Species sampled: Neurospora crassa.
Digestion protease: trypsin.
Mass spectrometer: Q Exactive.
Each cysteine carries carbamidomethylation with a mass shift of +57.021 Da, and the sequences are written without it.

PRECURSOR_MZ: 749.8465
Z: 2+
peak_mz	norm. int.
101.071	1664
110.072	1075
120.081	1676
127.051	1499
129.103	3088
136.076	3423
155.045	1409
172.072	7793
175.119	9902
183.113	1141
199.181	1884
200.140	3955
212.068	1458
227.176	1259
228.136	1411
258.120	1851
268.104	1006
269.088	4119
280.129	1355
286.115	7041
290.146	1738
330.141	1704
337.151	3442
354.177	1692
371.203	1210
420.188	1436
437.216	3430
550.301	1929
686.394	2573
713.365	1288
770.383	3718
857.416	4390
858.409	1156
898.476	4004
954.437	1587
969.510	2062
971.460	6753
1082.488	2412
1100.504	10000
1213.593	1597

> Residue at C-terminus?
R, arginine.

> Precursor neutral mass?
1497.678 Da [(m/z − 1.00728) × 2].

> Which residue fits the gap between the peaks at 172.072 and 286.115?
For a gap of 114.043, the match is asparagine (N), with residue mass 114.043.

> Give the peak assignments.
175.119  y1 +R
290.146  y2 +D
437.216  y3 +F
550.301  y4 +L
713.365  y5 +Y
770.383  y6 +G
857.416  y7 +S
971.460  y8 +N
1100.504  y9 +E
1213.593  y10 +I
172.072  b2 +GN
286.115  b3 +N
420.188  y3-NH3
954.437  y8-NH3
1082.488  y9-H2O
155.045  b2-NH3
268.104  b3-H2O
269.088  b3-NH3
258.120  a3
200.140  NI-CO internal
228.136  NI internal
120.081  immonium F
136.076  immonium Y

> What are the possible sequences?
#1 GNNIENSGYLFDR, almost certain